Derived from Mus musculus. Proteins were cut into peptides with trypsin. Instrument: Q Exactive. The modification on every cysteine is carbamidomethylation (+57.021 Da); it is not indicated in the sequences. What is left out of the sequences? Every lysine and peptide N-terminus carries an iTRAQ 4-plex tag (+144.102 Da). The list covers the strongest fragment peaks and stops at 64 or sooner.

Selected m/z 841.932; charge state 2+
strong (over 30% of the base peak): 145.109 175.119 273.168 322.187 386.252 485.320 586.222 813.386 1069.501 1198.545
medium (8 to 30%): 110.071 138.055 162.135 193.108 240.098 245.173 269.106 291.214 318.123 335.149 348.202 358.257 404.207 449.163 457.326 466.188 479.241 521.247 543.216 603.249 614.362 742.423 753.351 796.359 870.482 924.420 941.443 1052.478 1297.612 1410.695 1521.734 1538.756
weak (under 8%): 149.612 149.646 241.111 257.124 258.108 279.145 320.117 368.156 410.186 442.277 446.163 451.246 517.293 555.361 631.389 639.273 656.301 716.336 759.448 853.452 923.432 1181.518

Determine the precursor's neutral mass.
The value is 1681.849 Da, the product of (m/z − 1.00728) and 2.

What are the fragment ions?
y1 (175.119), y2 (335.149), y3 (466.188), y4 (603.249), y5 (716.336), y6 (813.386), y7 (941.443), y8 (1069.501), y9 (1198.545), y10 (1297.612), y11 (1410.695), b1 (273.168), b2 (386.252), b3 (485.320), b4 (614.362), b5 (742.423), b6 (870.482), y2-NH3 (318.123), y3-NH3 (449.163), y4-NH3 (586.222), y6-NH3 (796.359), y7-NH3 (924.420), y8-NH3 (1052.478), y9-NH3 (1181.518), b6-NH3 (853.452), a1 (245.173), a2 (358.257), a3 (457.326), internal-EQ-H2O (240.098), internal-HM-CO (241.111), internal-QQ (257.124), internal-EQ (258.108), internal-HM (269.106), internal-PIH (348.202), internal-PIHM (479.241), internal-PIHMC (639.273), H immonium (110.071), cleaved tag (145.109)

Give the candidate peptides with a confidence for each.
QLVEQQPIHMCR - 0.99

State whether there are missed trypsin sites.
None.

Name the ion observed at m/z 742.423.
The peak at m/z 742.423 is the ion b5, which here means the first 5 residues (QLVEQ), charge 1+.

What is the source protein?
Radial spoke head protein 6 homolog A (Rsph6a, Q8CDR2), residues 323 to 334.